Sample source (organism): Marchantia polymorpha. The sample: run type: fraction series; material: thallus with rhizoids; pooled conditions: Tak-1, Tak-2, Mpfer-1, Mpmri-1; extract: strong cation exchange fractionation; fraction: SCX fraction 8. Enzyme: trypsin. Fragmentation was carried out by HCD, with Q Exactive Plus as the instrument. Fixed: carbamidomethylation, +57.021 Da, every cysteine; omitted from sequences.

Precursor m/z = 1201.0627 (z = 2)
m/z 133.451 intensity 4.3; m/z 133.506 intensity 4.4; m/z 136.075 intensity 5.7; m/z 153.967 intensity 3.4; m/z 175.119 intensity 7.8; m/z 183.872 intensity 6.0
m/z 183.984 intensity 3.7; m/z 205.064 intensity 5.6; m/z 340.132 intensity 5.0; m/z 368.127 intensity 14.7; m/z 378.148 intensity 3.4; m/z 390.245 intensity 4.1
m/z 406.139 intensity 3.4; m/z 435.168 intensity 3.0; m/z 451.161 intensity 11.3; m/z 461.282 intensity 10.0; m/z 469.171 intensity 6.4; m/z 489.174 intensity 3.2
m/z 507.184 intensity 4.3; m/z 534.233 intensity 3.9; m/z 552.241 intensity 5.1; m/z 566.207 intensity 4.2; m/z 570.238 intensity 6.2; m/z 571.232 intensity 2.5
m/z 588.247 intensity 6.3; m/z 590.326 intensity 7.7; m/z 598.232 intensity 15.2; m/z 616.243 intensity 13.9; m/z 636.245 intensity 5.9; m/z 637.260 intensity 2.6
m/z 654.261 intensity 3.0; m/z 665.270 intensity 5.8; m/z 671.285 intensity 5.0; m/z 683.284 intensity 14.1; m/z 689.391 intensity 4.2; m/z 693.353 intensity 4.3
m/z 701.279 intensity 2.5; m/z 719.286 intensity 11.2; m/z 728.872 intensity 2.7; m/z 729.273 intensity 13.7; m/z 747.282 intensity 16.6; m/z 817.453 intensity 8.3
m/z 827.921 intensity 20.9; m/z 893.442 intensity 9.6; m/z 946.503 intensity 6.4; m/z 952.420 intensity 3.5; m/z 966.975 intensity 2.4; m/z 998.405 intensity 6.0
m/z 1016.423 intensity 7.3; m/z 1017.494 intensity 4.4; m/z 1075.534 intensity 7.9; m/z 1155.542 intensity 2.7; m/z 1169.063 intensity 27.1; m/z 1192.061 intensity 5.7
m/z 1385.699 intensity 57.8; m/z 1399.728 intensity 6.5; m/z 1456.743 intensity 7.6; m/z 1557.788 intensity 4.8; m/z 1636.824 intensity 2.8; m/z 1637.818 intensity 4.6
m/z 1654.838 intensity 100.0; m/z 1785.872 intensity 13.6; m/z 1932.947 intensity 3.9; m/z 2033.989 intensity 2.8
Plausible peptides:
#1 M[+15.9949]GYTFMPTAPNVEEGAVEASKR: confident
Molecular formula: C103H161N27O35S2
Calculated mass: 2400.1090 Da
Error: +0.8 ppm
Bond coverage: 16 of 21
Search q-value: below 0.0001
What each peak is: y16 1654.838, y13 1385.699, precursor-CH4SO++ 1169.063, y16++ 827.921, b6 747.282, b5-H2O 598.232, b3 368.127, b6-CH4SO 683.284, b5 616.243, b6-H2O 729.273, y17 1785.872, b4-H2O 451.161, a6 719.286, y4 461.282, y17++ 893.442, y8 817.453, y10 1075.534, y1 175.119, y5 590.326, y14 1456.743, b9 1016.423, b4 469.171, y9 946.503, a5 588.247, b9-H2O 998.405, Y immonium 136.075, precursor-H2O++ 1192.061, b2 205.064, b5-CH4SO 552.241, a3 340.132, y15 1557.788, y16-NH3 1637.818, y19++ 1017.494, y13++ 693.353, y6 689.391, y3 390.245, y18 1932.947, b9-CH4SO 952.420, y16-H2O 1636.824, y19 2033.989, y14++ 728.872, y18++ 966.975